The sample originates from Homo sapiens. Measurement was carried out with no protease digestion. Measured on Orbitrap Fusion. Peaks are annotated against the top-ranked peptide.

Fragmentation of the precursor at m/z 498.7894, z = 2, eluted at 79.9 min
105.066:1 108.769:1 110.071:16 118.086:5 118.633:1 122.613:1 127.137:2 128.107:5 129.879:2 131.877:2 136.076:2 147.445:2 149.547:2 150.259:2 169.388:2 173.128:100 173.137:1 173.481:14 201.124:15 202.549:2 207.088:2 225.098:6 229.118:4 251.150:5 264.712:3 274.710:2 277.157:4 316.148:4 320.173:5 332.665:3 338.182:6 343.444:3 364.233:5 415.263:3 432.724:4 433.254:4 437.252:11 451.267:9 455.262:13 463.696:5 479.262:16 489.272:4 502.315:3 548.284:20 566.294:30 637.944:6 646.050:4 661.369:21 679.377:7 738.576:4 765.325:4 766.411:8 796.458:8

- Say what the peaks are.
  y1 118.086, y4 455.262, y7 796.458, b2 201.124, b3 316.148, b6 679.377, b7 766.411, y4-H2O 437.252, b6-H2O 661.369, a2 173.128, internal HS-H2O 207.088, internal HS 225.098, internal ID 229.118, internal LH 251.150, internal LHS-H2O 320.173, internal LHS 338.182, internal ILH 364.233, internal ILHS 451.267, internal DILH 479.262, immonium H 110.071

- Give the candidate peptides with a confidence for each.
  SIDILHSIV (0.98)